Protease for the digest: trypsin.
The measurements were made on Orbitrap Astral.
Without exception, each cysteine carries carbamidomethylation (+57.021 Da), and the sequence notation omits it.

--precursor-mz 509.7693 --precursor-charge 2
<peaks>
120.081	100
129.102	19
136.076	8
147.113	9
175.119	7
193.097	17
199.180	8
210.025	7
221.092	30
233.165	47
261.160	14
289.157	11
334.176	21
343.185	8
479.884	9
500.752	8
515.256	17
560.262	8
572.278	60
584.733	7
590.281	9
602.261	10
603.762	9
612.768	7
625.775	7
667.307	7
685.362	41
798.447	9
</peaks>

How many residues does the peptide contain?
Length: 9 residues.

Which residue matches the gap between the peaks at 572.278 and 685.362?
gap=113.084; residue=leucine or isoleucine (L/I); residue mass=113.084

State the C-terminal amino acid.
The residue is arginine (R).

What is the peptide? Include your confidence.
1. GYLIGPENR (99%)

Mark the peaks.
136.076 = imm Y | 175.119 = y1 | 193.097 = a2 | 221.092 = b2 | 334.176 = b3 | 343.185 = y6 2+ | 515.256 = y4 | 572.278 = y5 | 685.362 = y6 | 798.447 = y7

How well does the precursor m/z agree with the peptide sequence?
Referenced to the computed m/z of 509.7694, the error is -0.3 ppm.

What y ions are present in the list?
y1, y4, y5, y6 and y7.

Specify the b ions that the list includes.
b2 and b3.